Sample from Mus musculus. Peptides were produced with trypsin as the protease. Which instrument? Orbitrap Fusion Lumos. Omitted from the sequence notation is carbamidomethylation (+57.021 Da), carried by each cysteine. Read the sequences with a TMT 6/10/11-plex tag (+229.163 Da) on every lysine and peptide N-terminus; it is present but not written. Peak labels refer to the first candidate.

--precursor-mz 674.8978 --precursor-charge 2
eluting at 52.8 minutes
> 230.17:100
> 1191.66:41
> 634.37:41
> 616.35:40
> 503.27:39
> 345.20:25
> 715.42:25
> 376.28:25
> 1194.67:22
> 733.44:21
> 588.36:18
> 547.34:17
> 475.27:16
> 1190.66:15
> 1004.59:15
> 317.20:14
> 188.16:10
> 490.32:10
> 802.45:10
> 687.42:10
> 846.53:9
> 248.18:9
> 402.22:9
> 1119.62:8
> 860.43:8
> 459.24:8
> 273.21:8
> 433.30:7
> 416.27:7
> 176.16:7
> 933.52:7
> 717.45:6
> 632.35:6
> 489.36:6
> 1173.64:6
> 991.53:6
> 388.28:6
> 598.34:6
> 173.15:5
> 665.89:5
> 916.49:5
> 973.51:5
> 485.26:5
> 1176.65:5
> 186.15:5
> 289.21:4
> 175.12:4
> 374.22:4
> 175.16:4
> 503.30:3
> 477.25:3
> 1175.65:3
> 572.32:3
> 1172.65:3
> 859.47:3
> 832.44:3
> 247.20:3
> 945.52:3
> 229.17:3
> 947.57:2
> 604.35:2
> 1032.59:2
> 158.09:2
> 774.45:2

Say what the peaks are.
376.28 = y(1) | 433.30 = y(2) | 490.32 = y(3) | 547.34 = y(4) | 634.37 = y(5) | 733.44 = y(6) | 846.53 = y(7) | 947.57 = y(8) | 1004.59 = y(9) | 345.20 = b(1) | 402.22 = b(2) | 503.27 = b(3) | 616.35 = b(4) | 715.42 = b(5) | 802.45 = b(6) | 859.47 = b(7) | 916.49 = b(8) | 973.51 = b(9) | 416.27 = y(2)-NH3 | 485.26 = b(3)-H2O | 598.34 = b(4)-H2O | 317.20 = a(1) | 374.22 = a(2) | 475.27 = a(3) | 588.36 = a(4) | 687.42 = a(5) | 774.45 = a(6) | 945.52 = a(9) | 665.89 = parent-H2O²⁺ | 230.17 = intact tag

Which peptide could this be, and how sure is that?
1. DGTLVSGGGK: 99%

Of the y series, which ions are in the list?
y1, y2, y3, y4, y5, y6, y7, y8 and y9.

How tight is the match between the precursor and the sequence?
Computed m/z 674.8955, giving +3.5 ppm error.

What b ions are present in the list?
b1, b2, b3, b4, b5, b6, b7, b8 and b9.

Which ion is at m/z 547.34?
Ion y(4) is the peak at m/z 547.34: the last 4 residues (GGGK), charge 1+.